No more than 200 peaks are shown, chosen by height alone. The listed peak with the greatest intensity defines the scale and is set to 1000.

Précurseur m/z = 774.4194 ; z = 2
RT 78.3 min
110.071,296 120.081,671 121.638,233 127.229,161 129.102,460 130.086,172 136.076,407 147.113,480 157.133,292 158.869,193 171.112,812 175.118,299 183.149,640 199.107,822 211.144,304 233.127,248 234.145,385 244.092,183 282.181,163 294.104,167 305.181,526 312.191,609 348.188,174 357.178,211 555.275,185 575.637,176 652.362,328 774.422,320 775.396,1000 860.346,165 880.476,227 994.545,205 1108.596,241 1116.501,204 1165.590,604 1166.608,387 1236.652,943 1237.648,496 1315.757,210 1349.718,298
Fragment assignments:
147.113 y1
234.145 y2
305.181 y3
652.362 y6
880.476 y8
1108.596 y10
1165.590 y11
1236.652 y12
1349.718 y13
199.107 b2
312.191 b3
555.275 b6
129.102 y1-18
130.086 y1-17
171.112 a2
774.422 prec(2+)
183.149 int(PI-28)
211.144 int(PI)
244.092 int(AGD)
282.181 int(PIA)
348.188 int(LSF)
357.178 int(IAGD)
120.081 Imm-F
1237.648 y12 iso1
Shortlist:
- TPIAGDIDLSFIASK: 0.99
Modifications: none | Molecular formula: C70H114N16O23 | Calculated mass: 1546.8243 Da | Cleavages seen: 10 of 14 | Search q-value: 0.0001 | Source protein: Cell division control protein 48 (ASPBRDRAFT_59151, A0A1L9U660) | Position in protein: 683-697 | Measured neutral mass: 1546.824 Da | Order not fixed by the main ion series: T1-P2, D8-L9, S10-I12

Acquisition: In terms of species, the sample is from Aspergillus brasiliensis CBS 101740. Protein digestion was performed with trypsin. Analysis was carried out on Q Exactive HF.